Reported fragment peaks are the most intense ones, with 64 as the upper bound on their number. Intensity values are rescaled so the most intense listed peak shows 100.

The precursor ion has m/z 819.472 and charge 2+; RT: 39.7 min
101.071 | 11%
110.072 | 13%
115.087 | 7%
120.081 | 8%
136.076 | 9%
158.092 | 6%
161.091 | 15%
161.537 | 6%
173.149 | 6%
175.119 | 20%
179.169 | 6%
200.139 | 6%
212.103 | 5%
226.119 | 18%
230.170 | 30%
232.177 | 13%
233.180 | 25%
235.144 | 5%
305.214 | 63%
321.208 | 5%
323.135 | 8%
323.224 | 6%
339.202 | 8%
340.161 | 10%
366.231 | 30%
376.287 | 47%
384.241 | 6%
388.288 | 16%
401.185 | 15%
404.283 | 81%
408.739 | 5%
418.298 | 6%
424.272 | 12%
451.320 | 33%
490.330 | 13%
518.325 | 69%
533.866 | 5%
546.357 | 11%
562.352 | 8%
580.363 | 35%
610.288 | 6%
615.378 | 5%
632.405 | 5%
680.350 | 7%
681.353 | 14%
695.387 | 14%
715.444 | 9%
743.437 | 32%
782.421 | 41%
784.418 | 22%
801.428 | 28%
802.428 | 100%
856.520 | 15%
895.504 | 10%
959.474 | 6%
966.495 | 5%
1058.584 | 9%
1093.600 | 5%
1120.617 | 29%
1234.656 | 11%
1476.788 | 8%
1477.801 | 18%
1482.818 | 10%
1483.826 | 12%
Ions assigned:
- 451.32: y1 +K(tmtpro)
- 580.36: y2 +E
- 695.39: y3 +D
- 782.42: y4 +S
- 895.50: y5 +I
- 1120.62: y7 +PQ
- 1234.66: y8 +N
- 404.28: b1 +(tmtpro)-V
- 518.33: b2 +N
- 615.38: b3 +P
- 743.44: b4 +Q
- 856.52: b5 +I
- 1058.58: b7 +SD
- 562.35: y2-H2O
- 376.29: a1
- 490.33: a2
- 715.44: a4
- 212.10: int NP
- 226.12: int PQ
- 339.20: int PQI
- 340.16: int NPQ
- 101.07: imm(Q)
- 305.21: tag ion
First choice: (tmtpro)-VNPQISDEK(tmtpro)
Chance of being right: 99%
Next best: none
Chemical formula: C59[13C]14H122N14[15N]4O23
Cleavages seen: 8 of 8

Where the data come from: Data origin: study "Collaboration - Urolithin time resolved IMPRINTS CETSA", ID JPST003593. Organism: Homo sapiens. Recorded for this sample: strain: HEK293; material: cells; fraction: 8. Enzyme used for proteolysis: trypsin. Instrument: Q Exactive (fragmentation by HCD).